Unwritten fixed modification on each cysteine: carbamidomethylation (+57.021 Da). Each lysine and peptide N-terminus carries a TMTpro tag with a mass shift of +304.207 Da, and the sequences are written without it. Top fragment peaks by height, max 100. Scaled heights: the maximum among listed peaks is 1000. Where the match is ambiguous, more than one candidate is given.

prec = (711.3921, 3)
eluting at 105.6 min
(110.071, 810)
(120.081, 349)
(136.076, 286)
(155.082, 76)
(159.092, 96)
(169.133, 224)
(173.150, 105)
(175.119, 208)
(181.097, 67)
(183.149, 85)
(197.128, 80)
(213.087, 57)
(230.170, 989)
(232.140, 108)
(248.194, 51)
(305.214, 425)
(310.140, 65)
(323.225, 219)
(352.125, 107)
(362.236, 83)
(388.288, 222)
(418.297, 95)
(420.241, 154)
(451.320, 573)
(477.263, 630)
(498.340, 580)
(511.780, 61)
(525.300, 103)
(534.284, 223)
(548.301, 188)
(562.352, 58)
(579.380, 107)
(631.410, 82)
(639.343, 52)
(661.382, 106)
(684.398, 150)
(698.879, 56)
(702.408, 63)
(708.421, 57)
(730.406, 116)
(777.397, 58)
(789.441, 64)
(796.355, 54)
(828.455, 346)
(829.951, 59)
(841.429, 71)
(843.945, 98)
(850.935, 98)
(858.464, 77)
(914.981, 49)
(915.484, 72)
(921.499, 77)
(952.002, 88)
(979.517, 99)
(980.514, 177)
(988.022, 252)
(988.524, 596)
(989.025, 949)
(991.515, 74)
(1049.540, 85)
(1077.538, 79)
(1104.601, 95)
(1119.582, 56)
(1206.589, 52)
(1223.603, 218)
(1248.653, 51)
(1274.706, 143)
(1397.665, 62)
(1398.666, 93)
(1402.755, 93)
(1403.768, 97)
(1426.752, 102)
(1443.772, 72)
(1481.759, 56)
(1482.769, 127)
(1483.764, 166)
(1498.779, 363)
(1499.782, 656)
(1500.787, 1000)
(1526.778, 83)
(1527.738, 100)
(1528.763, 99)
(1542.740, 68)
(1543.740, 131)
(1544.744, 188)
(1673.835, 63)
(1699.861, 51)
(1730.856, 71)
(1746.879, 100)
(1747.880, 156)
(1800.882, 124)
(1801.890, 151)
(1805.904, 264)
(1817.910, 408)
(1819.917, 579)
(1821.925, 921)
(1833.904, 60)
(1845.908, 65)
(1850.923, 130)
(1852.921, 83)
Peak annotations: {"imm F": 120.08, "whole tag": 305.21, "b1": 362.24, "y1": 451.32, "b2": 477.26, "b3": 534.28, "y2-NH3": 562.35, "y2": 579.38, "a5": 702.41, "b5": 730.41, "y12(2+)": 828.46, "b6": 858.46, "b7": 915.48, "y5": 991.52, "y6": 1104.60, "y8": 1274.71, "b11": 1402.76, "b11+i": 1403.77}
Proposed peptides:
  GDGPVQGIINFEQK, carrying a sodium ion in place of a proton (+21.982 Da) at an undetermined site, strong, 90%
From protein: Superoxide dismutase [Cu-Zn] (SOD1, P00441) | Protein's organism: Homo sapiens

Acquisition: Taxon: Homo sapiens. Digestion of the proteins employed trypsin. Precursors were fragmented using HCD; instrument: Orbitrap Exploris 480.